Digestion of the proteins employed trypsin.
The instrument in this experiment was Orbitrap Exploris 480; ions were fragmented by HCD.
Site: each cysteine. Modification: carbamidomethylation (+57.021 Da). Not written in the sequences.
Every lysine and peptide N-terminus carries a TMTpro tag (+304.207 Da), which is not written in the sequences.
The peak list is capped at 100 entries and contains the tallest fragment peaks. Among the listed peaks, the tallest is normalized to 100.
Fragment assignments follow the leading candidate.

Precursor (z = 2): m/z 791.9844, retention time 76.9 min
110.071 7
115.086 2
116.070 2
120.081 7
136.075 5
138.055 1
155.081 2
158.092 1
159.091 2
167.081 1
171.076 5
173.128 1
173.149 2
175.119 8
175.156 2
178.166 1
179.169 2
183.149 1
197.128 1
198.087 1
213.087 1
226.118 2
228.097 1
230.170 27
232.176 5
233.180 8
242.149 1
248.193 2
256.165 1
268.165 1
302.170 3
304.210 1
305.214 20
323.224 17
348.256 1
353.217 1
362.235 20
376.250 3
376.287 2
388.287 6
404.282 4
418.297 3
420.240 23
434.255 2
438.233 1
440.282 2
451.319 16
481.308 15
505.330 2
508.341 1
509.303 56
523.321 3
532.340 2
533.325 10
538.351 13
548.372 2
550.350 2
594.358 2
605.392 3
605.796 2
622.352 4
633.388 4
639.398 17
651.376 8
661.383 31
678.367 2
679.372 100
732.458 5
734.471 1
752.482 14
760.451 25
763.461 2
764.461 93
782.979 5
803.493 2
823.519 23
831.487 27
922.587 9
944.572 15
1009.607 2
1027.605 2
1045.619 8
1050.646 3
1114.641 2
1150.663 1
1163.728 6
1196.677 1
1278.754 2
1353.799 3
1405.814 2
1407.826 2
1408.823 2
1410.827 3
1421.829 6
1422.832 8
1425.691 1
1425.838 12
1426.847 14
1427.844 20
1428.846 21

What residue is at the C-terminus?
K, that is, lysine.

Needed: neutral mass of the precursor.
Multiplying (m/z − 1.00728) by 2 gives a neutral mass of 1581.954 Da.

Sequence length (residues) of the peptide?
Residue count: 9.

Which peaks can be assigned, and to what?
{"b3": 661.383, "b5": 831.487, "b4": 760.451, "y5": 823.519, "b1": 420.240, "cleaved tag": 305.214, "y3": 639.398, "y1": 451.319, "b6": 944.572, "y4": 752.482, "y2": 538.351, "b2": 533.325, "y6": 922.587, "b7": 1045.619, "y8": 1163.728, "precursor-H2O++": 782.979, "a4": 732.458, "a3": 633.388, "internal LTS": 302.170, "y7": 1050.646, "b7-H2O": 1027.605, "a5": 803.493, "a2": 505.330, "b8-H2O": 1114.641, "y4-H2O": 734.471}

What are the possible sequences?
N[Deamidated]LQVALTSK
Estimated probability: 99%
Competing matches: none found

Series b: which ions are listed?
b1, b2, b3, b4, b5, b6 and b7.